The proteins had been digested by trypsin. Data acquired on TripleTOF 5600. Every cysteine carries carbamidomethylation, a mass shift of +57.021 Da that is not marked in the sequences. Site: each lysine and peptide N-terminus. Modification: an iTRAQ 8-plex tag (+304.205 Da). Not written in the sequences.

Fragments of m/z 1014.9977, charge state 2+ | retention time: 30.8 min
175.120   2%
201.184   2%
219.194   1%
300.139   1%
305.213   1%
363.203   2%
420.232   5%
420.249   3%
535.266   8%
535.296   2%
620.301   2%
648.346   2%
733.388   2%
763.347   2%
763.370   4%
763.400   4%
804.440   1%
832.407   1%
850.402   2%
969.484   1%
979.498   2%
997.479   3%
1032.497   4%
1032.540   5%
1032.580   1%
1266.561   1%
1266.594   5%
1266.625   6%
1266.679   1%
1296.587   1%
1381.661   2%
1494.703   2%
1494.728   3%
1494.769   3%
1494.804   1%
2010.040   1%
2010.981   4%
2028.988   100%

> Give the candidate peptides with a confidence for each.
DDLDSFPMAIQESTR
Estimated confidence: 99%

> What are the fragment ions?
175.12 y1; 363.20 y3; 620.30 y5; 733.39 y6; 1032.50 y9; 1266.63 y11; 1381.66 y12; 1494.73 y13; 420.23 b1; 535.27 b2; 648.35 b3; 763.37 b4; 850.40 b5; 997.48 b6; 1296.59 b9; 832.41 b5-H2O; 969.48 a6; 2028.99 parent; 300.14 internal PMA; 305.21 whole tag

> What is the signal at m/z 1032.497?
That peak, m/z 1032.497, is y9: the last 9 residues (PMAIQESTR), charge 1+.

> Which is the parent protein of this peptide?
Mitochondrial Rho GTPase (DS421_19g652850, A0A6B9V6X6), residues 546 to 560 (other genes whose proteins hold it: 1).

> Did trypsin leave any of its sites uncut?
Zero missed sites.